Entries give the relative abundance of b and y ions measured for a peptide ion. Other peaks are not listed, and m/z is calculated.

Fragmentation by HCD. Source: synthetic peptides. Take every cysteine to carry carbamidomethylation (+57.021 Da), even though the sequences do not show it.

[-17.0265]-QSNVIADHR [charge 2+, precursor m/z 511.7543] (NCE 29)
175.12	8	y1
199.07	4	b2
306.17	10	y5^2+
312.18	72	y2
313.11	55	b3
355.70	7	y6^2+
412.18	74	b4
412.72	4	y7^2+
427.20	21	y3
498.24	100	y4
525.27	13	b5
596.30	2	b6
611.33	98	y5
710.39	6	y6
848.39	2	b8

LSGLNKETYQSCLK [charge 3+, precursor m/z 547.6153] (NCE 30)
147.11	30	y1
201.12	53	b2
258.14	14	b3
260.20	16	y2
371.23	4	b4
399.69	7	y6^2+
420.23	21	y3
485.27	4	b5
507.26	96	y4
613.37	6	b6
635.32	91	y5
635.81	81	y10^2+
692.35	30	y11^2+
720.86	28	y12^2+
742.41	11	b7
764.38	100	y13^2+
798.38	70	y6
843.46	16	b8
899.43	79	y7
1006.52	5	b9
1028.47	86	y8
1270.61	12	y10

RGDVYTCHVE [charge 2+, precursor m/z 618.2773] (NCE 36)
148.06	5	y1
247.13	7	y2
329.16	11	b3
346.67	4	b6^2+
384.19	9	y3
428.23	7	b4
495.22	21	b8^2+
544.22	3	y4
544.75	4	b9^2+
591.29	15	b5
692.34	24	b6
808.33	11	y6
852.37	100	b7
989.43	11	b8

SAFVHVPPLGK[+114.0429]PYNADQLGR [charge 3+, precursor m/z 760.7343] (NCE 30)
159.08	3	b2
175.12	3	y1
232.14	4	y2
306.14	8	b3
345.22	3	y3
369.70	2	b7^2+
405.21	3	b4
418.23	1	b8^2+
473.28	13	y4
517.26	39	y9^2+
542.27	28	b5
588.31	9	y5
624.35	7	b11^2+
638.33	6	y10^2+
641.34	59	b6
659.35	14	y6
666.84	1	y11^2+
738.39	5	b7
754.41	2	b13^2+
771.90	6	y13^2+
773.39	27	y7
811.43	2	b14^2+
820.43	66	y14^2+
869.97	4	y15^2+
936.45	15	y8
938.49	4	y16^2+
948.53	5	b9
1005.55	5	b10
1033.51	100	y9
1247.69	8	b11
1275.64	1	y10
1332.67	3	y11

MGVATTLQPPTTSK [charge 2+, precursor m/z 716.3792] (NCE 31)
147.11	1	y1
189.07	16	b2
234.14	2	y2
288.14	19	b3
335.19	2	y3
359.17	4	b4
436.24	2	y4
460.22	1	b5
533.29	7	y5
630.35	100	y6
674.35	1	b7
758.40	7	y7
802.41	2	b8
871.49	9	y8
972.54	14	y9
1073.58	14	y10
1144.62	10	y11
1300.71	1	y13

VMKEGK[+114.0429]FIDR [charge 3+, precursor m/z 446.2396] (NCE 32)
175.12	54	y1
231.12	5	b2
290.15	21	y2
403.23	31	y3
425.23	4	y6^2+
488.25	4	b4
545.28	15	b5
550.30	65	y4
553.80	94	y8^2+
619.32	69	y9^2+
792.44	12	y5
849.46	66	y6
978.50	100	y7
1106.60	5	y8

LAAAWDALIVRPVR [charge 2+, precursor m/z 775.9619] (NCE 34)
175.12	35	y1
185.13	26	b2
256.17	34	b3
327.20	8	b4
371.24	17	y3
426.79	2	y7^2+
462.31	100	y8^2+
513.28	3	b5
519.82	7	y9^2+
527.34	4	y4
612.86	12	y10^2+
626.41	4	y5
628.31	4	b6
648.38	8	y11^2+
683.90	12	y12^2+
719.42	10	y13^2+
852.58	4	y7
923.61	11	y8
1038.64	11	y9
1180.68	5	b11
1224.72	7	y10
1295.76	3	y11
1376.80	9	b13

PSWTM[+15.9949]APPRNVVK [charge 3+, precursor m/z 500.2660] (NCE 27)
147.11	22	y1
185.09	22	b2
246.18	5	y2
371.17	2	b3
405.25	5	y7^2+
440.77	5	y8^2+
514.29	10	y9^2+
564.81	34	y10^2+
577.77	15	b10^2+
627.31	34	b11^2+
657.85	71	y11^2+
676.84	7	b12^2+
690.29	5	b6
701.37	100	y12^2+
712.45	2	y6
809.50	20	y7
880.54	7	y8

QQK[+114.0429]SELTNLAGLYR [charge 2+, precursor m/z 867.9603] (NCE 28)
175.12	20	y1
257.12	13	b2
338.18	24	y2
451.27	6	y3
499.26	15	b3
508.29	46	y4
579.32	42	y5
692.41	22	y6
739.90	27	y12^2+
806.45	34	y7
907.50	72	y8
1020.58	52	y9
1149.63	39	y10
1236.66	100	y11
1478.80	29	y12

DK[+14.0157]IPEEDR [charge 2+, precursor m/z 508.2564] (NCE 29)
175.12	11	y1
258.14	26	b2
290.15	11	y2
323.15	2	y5^2+
371.23	35	b3
419.19	4	y3
450.74	41	y7^2+
548.23	2	y4
597.32	1	b5
645.28	100	y5
726.37	5	b6
758.37	19	y6
841.39	5	b7

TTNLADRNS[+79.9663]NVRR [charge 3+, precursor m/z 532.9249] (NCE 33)
166.11	4	y2^2+
175.12	31	y1
203.10	79	b2
272.67	14	y4^2+
317.15	24	b3
430.23	9	b4
491.24	38	y7^2+
548.75	11	y8^2+
584.27	68	y9^2+
697.84	100	y11^2+
748.36	17	y12^2+

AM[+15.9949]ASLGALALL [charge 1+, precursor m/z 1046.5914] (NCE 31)
219.08	67	b2
245.19	8	y2
290.12	59	b3
316.22	5	y3
377.15	32	b4
490.23	27	b5
547.25	49	b6
618.29	100	b7
731.38	86	b8
802.41	87	b9
915.50	15	b10